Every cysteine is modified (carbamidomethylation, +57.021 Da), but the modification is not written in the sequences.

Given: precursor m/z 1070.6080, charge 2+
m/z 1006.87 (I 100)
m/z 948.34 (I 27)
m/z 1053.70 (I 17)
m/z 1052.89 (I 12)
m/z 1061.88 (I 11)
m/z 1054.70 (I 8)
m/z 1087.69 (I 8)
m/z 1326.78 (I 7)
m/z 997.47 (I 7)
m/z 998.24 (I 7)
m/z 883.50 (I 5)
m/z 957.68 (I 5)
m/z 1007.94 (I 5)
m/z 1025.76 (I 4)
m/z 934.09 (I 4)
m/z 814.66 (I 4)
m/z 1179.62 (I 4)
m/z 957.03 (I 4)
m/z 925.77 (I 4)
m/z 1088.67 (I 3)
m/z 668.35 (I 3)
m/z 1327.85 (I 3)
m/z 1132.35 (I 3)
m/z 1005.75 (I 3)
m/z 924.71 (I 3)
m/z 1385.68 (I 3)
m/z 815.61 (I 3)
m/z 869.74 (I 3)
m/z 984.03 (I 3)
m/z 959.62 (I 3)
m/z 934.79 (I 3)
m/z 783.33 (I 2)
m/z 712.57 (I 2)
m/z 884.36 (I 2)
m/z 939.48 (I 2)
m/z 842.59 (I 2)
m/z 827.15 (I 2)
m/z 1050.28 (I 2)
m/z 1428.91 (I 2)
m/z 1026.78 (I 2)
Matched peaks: {"712.57": "b8", "814.66": "y7", "924.71": "b10", "948.34": "b19²⁺", "1053.70": "b11", "1054.70": "b11+i", "1061.88": "parent-H2O²⁺", "1087.69": "y10", "1088.67": "y10+i", "1326.78": "b14", "1327.85": "b14+i", "1428.91": "y13"}
Interpretation: IVAAGSGRVLESGERVALEVK
Assignment confidence: 0.90
PTMs: none; Calculated monoisotopic mass: 2139.2012 Da; Error: +0.1 ppm; Bond coverage: 5 of 20; Observed mass: 2139.201 Da

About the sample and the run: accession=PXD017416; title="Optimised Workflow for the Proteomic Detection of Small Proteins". The specimen is from Bacillus subtilis subsp. subtilis str. 168. Recorded for this sample: strain: 168 trp+; material: cells (intracellular proteins); extract: Lys-C digest; method: LTQ Orbitrap Elite, CID. MS/MS fragmentation: CID. Fragment tolerance: 0.5 m/z.